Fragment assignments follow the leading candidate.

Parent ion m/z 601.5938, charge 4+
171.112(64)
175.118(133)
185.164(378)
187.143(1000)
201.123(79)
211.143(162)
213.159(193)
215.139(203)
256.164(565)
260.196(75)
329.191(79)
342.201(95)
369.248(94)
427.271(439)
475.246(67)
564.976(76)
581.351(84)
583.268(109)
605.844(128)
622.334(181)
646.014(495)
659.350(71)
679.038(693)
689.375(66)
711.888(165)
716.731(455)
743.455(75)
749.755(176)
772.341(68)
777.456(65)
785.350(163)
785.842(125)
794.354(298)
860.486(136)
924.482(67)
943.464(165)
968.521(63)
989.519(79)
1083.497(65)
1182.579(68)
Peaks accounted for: 175.12 -> y1, 329.19 -> y3, 427.27 -> y8^2, 605.84 -> y11^2, 711.89 -> y13^2, 564.98 -> y15^3, 622.33 -> y17^3, 968.52 -> y18^2, 646.01 -> y18^3, 679.04 -> y19^3, 716.73 -> y20^3, 749.76 -> y21^3, 256.16 -> b3, 369.25 -> b4, 581.35 -> y5-NH3, 924.48 -> y17-NH3^2, 171.11 -> VA internal, 185.16 -> VI-CO internal, 213.16 -> VI internal
What it could be:
  GVVIVAATNRPDEIDAALLRPGR (prob. 0.99)
Elemental formula: C104H179N33O32
Theoretical neutral mass: 2402.3394 Da
Error: +2.8 ppm
Share of listed intensity explained: 58%
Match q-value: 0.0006
From protein: ATPase family gene 2 protein (AFG2, P32794)
Protein positions: 652-674
Organism: Saccharomyces cerevisiae
Observed mass: 2402.346 Da

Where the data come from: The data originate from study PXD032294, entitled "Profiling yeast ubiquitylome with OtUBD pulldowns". The sample was obtained from Saccharomyces cerevisiae. The sample: material: whole cell lysate, affinity pulldown eluate; medium: YPD; time: mid-exponential phase. Enzyme used for proteolysis: trypsin. These spectra were measured on Q Exactive.